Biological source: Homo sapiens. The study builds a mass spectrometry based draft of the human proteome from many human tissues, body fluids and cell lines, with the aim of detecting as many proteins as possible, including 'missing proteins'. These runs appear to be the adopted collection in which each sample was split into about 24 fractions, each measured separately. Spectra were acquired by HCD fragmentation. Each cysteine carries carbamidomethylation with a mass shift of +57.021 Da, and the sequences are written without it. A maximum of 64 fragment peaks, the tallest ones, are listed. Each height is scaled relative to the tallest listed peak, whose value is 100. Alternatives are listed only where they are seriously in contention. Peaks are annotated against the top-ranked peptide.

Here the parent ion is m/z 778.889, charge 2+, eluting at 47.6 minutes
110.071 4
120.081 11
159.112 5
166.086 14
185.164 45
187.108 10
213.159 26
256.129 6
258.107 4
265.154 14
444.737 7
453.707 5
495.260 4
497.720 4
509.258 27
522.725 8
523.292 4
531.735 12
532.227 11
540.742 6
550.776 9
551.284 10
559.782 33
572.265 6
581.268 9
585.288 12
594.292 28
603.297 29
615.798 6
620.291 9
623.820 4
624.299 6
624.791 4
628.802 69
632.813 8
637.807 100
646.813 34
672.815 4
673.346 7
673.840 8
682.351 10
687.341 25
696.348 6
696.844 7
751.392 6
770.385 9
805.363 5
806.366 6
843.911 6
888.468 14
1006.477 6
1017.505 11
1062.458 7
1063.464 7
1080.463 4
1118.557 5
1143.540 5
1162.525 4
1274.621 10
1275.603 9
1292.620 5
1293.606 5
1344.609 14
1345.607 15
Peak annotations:
mz,ion
166.086,y1
265.154,y2
806.366,y7
1006.477,y9
1143.540,y10
1344.609,y12
672.815,y12^2
213.159,b2
888.468,b8
444.737,b8^2
1017.505,b9
509.258,b9^2
1118.557,b10
559.782,b10^2
603.297,b11^2
1292.620,b12
646.813,b12^2
696.348,b13^2
620.291,y11-H2O^2
550.776,b10-H2O^2
594.292,b11-H2O^2
1275.603,b12-NH3
637.807,b12-H2O^2
687.341,b13-H2O^2
185.164,a2
159.112,int. VS-CO
187.108,int. VS
110.071,immonium H
120.081,immonium F
696.844,b13^2 iso1
1345.607,y12 iso1
Interpretation: LVSNHSLHETSSVF
Est. probability: 99%
Calculated monoisotopic mass: 1555.7631 Da
Matched intensity: 65%
Cleavages seen: 10 of 13
Neutral mass: 1555.763 Da